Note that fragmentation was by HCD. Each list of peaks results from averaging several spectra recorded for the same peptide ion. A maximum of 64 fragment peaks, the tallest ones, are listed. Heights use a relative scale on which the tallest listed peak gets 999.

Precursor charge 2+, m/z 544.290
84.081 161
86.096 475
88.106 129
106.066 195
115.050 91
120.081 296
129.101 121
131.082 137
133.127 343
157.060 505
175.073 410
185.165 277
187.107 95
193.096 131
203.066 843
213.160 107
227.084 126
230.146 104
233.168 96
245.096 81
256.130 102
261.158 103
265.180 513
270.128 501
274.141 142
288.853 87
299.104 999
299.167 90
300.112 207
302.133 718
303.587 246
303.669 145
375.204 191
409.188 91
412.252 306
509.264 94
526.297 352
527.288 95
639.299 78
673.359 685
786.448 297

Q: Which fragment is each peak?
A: y2 265.180 | y3 412.252 | y4 526.297 | y5 673.359 | y6 786.448 | b2 203.066 | b3 302.133 | y1-H2O 133.127 | y4-NH3 509.264 | a2 175.073 | a3 274.141 | internal VL-CO 185.165 | internal VL 213.160 | internal LF-CO 233.168 | internal LF 261.158 | internal LFN 375.204 | internal FNF 409.188 | immonium L/I 86.096 | immonium F 120.081

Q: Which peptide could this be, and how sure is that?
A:
- SDVLFNFNK[Label:2H(4)]: 99%

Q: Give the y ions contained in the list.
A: y2, y3, y4, y5 and y6.

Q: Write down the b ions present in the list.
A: b2 and b3.

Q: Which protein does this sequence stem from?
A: Outer membrane protein A (ompA, P0A910), residues 219 to 227.

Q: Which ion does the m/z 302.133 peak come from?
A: m/z 302.133 is identified as b3, representing the first 3 residues (SDV), charge 1+.